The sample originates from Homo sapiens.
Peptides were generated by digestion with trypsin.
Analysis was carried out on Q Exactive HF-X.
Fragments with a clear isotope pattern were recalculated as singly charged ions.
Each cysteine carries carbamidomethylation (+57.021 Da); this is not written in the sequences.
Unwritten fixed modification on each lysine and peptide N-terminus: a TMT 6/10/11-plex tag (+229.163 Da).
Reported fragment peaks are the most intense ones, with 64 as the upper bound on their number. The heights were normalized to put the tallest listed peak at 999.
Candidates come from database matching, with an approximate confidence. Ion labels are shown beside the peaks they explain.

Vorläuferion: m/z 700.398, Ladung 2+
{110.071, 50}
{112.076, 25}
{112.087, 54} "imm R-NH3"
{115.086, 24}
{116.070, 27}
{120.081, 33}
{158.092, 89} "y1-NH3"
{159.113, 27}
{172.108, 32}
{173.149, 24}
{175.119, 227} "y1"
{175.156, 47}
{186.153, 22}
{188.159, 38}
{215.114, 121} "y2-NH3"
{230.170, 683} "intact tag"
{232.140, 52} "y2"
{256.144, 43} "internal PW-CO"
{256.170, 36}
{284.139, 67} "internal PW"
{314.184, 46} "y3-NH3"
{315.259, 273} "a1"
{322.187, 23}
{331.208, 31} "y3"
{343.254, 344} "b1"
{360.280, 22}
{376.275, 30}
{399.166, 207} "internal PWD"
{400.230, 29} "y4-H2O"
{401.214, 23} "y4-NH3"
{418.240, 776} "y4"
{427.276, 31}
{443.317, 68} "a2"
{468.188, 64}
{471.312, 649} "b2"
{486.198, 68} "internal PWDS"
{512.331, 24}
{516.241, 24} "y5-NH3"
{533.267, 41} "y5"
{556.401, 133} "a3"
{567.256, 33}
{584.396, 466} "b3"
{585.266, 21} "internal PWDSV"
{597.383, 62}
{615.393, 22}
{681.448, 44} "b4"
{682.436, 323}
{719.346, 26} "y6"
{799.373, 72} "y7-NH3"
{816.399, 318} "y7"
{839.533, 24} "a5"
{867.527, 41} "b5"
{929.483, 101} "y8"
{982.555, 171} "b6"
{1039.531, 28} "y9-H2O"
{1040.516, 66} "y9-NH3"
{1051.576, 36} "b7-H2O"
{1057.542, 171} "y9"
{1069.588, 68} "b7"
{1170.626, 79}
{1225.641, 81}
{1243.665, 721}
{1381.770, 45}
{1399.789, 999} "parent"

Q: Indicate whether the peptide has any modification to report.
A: No, nothing to report.

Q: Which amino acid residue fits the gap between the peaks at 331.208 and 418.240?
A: The spacing of 87.032 matches serine (S), whose residue mass is 87.032.

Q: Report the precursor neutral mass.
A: Subtract 1.00728 from the m/z and multiply the result by 2: 1398.781 Da.

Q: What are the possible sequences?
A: IQLPWDSVGR
How sure: 99%